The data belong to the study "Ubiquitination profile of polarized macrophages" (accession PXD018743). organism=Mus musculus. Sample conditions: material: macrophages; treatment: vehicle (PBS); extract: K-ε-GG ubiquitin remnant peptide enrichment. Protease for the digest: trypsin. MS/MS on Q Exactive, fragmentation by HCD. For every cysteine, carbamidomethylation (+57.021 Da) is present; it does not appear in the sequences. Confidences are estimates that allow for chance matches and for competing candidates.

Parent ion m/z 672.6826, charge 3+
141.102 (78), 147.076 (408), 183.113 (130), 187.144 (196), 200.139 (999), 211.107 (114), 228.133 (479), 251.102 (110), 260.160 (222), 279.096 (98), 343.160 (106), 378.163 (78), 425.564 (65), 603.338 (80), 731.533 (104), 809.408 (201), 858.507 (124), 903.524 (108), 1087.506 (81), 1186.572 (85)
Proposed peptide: NLDYVATSIHEAVTK[GG]IQ
Posterior probability: 90%
Other contenders: -
Elemental formula: C88H142N24O30
Calculated monoisotopic mass: 2015.0324 Da
Error: -3.2 ppm
Protein: Aspartate aminotransferase, cytoplasmic (Got1, P05201)
Taxon: Mus musculus
Order taken from the database: N1-L2, Y4-V13, T14-K15
Peak assignments:
141.102 78 unknown
147.076 408 y1
183.113 130 unknown
187.144 196 unknown
200.139 999 a2
211.107 114 b2-NH3
228.133 479 b2
251.102 110 internal DY-CO
260.160 222 y2
279.096 98 internal DY
343.160 106 b3
378.163 78 internal DYV
425.564 65 unknown
603.338 80 y4
731.533 104 unknown
809.408 201 unknown
858.507 124 unknown
903.524 108 unknown
1087.506 81 unknown
1186.572 85 unknown